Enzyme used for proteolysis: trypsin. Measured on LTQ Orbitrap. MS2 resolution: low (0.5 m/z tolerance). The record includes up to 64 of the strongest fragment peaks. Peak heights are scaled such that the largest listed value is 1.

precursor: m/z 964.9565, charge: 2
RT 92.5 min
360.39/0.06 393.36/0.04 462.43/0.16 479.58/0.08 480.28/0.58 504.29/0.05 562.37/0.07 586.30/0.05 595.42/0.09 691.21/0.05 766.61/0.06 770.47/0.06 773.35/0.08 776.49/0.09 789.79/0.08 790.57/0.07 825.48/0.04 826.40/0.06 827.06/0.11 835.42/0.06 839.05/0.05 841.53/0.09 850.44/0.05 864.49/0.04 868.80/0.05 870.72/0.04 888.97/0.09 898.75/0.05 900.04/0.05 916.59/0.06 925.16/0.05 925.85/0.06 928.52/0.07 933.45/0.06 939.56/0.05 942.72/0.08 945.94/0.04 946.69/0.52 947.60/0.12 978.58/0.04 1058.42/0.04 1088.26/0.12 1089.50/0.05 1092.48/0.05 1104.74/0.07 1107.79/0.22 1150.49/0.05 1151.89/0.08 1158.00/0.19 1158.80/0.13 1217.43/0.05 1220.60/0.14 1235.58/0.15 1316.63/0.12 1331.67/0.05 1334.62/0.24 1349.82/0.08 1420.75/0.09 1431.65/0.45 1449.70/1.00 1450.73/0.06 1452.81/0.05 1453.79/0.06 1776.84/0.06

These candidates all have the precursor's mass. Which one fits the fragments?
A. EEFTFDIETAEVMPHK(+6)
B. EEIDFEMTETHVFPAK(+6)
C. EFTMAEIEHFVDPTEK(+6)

The answer is C.

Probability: 0.99
Fragment annotation: 1449.70 (b12) | 480.28 (y4) | 1431.65 (b12-H2O) | 1334.62 (b11) | 1235.58 (b10) | 1220.60 (y10) | 1316.63 (b11-H2O) | 827.06 (y14++) | 841.53 (y7) | 888.97 (b15++) | 1420.75 (y12) | 595.42 (y5) | 776.49 (y13++) | 1349.82 (y11) | 562.37 (b5-H2O) | 1776.84 (b15) | 1450.73 (b12 iso1) | 933.45 (b8-H2O) | 1331.67 (y11-H2O) | 691.21 (b6-H2O) | 978.58 (y8)